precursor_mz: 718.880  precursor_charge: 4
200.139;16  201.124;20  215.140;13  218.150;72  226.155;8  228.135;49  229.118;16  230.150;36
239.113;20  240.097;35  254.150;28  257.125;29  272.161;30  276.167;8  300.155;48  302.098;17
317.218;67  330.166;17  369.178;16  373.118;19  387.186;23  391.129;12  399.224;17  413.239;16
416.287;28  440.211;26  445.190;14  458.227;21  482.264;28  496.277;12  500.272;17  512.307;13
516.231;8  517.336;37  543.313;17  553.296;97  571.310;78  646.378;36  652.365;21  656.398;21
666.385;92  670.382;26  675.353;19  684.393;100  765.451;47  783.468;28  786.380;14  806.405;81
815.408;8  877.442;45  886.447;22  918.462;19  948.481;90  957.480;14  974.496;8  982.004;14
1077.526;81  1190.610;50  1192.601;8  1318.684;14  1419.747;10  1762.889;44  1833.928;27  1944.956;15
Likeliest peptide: IGTLDALVQQADDLTKLEAAC(+57.02)ETVVAK
Match confidence: very strong
Alternative assignments: none close
Formula: C123H210N32O44S
Calculated monoisotopic mass: 2871.4899 Da
Backbone bonds with an ion: 18 of 26
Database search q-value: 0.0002
Residues whose order the peaks leave open: I1-T3, L4-D5, D12-L14, T15-K16, A26-K27
Ion assignments:
b7	684.393
b6-H2O	553.296
b7-H2O	666.385
y9	948.481
y10	1077.526
y7	806.405
b6	571.310
y2	218.150
y3	317.218
y11	1190.610
VQ internal	228.135
LDA internal	300.155
b8-H2O	765.451
y8	877.442
y16	1762.889
y5	517.336
TK internal	230.150
y6	646.378
b3	272.161
QQ internal	257.125
b3-H2O	254.150
y4	416.287
b8	783.468
b5-H2O	482.264
y17	1833.928
GTLD internal	387.186
a7	656.398
y2-NH3	201.124
C(+57.02)ET-H2O internal	373.118
DALV internal	399.224
b5	500.272
a6	543.313
ADD internal	302.098
TLD internal	330.166
LD internal	229.118
y2-H2O	200.139
LDAL internal	413.239
y18-NH3	1944.956
DDLT internal	445.190
TL internal	215.140
C(+57.02)ET internal	391.129
y13	1419.747

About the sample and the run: In terms of species, the sample is from Verticillium dahliae JR2. Digest: trypsin. Analysis was carried out on Q Exactive HF. Where isotope peaks gave a fragment's charge, it was converted to its singly charged m/z.